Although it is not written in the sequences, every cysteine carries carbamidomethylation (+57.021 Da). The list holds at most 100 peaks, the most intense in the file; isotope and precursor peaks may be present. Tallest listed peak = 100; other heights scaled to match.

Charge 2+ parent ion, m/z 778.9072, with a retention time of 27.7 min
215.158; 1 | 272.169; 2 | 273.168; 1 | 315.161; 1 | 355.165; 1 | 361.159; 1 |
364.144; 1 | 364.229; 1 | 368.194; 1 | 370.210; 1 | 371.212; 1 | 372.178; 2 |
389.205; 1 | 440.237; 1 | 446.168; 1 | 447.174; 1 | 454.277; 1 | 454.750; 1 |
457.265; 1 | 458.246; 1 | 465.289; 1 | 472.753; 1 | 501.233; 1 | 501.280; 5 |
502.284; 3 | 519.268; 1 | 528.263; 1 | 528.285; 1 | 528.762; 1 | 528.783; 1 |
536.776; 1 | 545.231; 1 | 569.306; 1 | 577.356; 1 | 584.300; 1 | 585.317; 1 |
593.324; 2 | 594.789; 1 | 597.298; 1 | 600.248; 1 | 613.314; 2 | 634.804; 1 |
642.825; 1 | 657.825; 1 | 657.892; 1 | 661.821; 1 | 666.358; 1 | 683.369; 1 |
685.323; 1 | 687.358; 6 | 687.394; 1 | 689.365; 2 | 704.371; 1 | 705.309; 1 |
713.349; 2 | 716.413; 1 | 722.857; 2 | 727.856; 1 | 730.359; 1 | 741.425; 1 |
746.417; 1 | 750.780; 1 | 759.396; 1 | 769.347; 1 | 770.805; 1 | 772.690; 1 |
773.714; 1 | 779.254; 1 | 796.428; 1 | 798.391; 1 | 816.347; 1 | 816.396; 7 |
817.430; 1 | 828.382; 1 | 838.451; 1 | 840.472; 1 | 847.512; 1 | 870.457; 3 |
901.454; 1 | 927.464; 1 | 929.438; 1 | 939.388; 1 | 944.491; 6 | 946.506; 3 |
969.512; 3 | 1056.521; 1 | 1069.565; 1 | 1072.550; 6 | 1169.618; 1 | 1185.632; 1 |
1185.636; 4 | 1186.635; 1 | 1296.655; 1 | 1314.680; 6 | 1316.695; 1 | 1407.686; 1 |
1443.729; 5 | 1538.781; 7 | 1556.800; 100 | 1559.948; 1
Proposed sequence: IEELQKEWTQPR [near certain, 99%]
Modified residues: none
Molecular formula: C69H109N19O22
Calculated mass: 1555.7995 Da
Error: +0.3 ppm
Share of listed intensity explained: 74%
Backbone bonds with an ion: 9 of 11
Organism: Escherichia coli
Measured neutral mass: 1555.800 Da
Cleavage: one end was not made by the enzyme
Matched peaks: y2 = 272.169, b6++ = 371.212, b3 = 372.178, y7++ = 472.753, y4 = 501.280, y4 iso1 = 502.284, y8-NH3++ = 528.263, b8++ = 528.762, y8++ = 536.776, y9++ = 593.324, b5 = 613.314, b10-NH3++ = 634.804, y5 = 687.358, y11-H2O++ = 713.349, b6 = 741.425, y6-H2O = 798.391, y6 = 816.396, b7 = 870.457, y7-NH3 = 927.464, y7 = 944.491, b8 = 1056.521, y8 = 1072.550, y9 = 1185.636, y9 iso1 = 1186.635, y10-H2O = 1296.655, y10 = 1314.680, y11 = 1443.729, precursor = 1556.800

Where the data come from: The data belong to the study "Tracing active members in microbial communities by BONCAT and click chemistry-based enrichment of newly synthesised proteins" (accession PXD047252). Species in the dataset: Saccharomyces cerevisiae and Escherichia coli str. K-12 substr. W3110. Experimental condition: extract: newly synthesised protein eluate (amino acid-blocked streptavidin beads). Proteins were proteolysed with trypsin. Data acquired on Bruker Daltonics timsTOF series.